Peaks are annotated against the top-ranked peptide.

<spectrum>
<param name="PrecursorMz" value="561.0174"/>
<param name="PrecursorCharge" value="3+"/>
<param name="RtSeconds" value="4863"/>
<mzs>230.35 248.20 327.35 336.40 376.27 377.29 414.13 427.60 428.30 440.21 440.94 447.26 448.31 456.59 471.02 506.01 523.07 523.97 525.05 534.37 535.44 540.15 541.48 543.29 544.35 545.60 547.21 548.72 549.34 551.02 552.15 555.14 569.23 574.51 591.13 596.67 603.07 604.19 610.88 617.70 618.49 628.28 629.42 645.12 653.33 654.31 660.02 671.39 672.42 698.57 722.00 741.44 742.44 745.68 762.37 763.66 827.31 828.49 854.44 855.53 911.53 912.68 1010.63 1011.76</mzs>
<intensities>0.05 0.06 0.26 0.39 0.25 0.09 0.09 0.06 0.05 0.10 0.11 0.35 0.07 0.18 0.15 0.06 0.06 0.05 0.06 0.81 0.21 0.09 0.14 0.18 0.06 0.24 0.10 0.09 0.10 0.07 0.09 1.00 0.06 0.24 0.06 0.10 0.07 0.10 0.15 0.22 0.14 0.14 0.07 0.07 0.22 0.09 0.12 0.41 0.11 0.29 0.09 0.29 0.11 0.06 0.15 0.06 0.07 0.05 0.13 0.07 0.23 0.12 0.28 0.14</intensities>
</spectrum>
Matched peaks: y1 at 376.27, y2 at 447.26, y3 at 534.37, y4 at 671.39, y4 2+ at 336.40, y6 2+ at 414.13, y7 2+ at 471.02, b4 at 628.28, b5 at 741.44, b6 at 854.44, b7 at 911.53, b7 2+ at 456.59, b8 at 1010.63, b8 2+ at 506.01, b9 2+ at 574.51, b10 2+ at 617.70, y11-H2O 2+ at 660.02, b11 2+ or y4-H2O at 653.33, precursor-H2O 3+ at 555.14, y1 isotope at 377.29, y2 isotope at 448.31, y3 isotope at 535.44, b4 isotope at 629.42, y4 isotope at 672.42, b5 isotope at 742.44, b6 isotope at 855.53, b7 isotope at 912.68, b8 isotope at 1011.76
Call: [TMT6plex]-DGLLIIGVHSAK[TMT6plex]
Estimated confidence: secure, 99%
Precursor error: -2.1 ppm | Residues the ladder does not order: D1-L4

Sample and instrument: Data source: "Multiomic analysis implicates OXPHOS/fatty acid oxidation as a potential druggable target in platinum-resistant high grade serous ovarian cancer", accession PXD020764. The sample analysed here came from Homo sapiens. Paired high grade serous ovarian cancer cell lines taken from three patients before and after acquiring platinum resistance were treated with carboplatin (8 and 24 hours) or vehicle, in biological triplicate, and profiled by multiomics to find pathways linked to resistance. These runs are the acetylome of the cell lines, multiplexed as six TMT-10plex groups, each with a pooled bridge channel. Experimental condition: material: cells; health: high grade serous ovarian cancer; extract: acetyl-lysine peptide enrichment (acetylome); multiplexed conditions: cell line pairs (platinum-sensitive and resistant), carboplatin 8 h, 24 h or vehicle, plus bridge channel. Proteins were digested with trypsin. How were the spectra acquired? On Orbitrap Fusion, using CID. Low-resolution MS/MS; allow 0.5 m/z on fragment masses.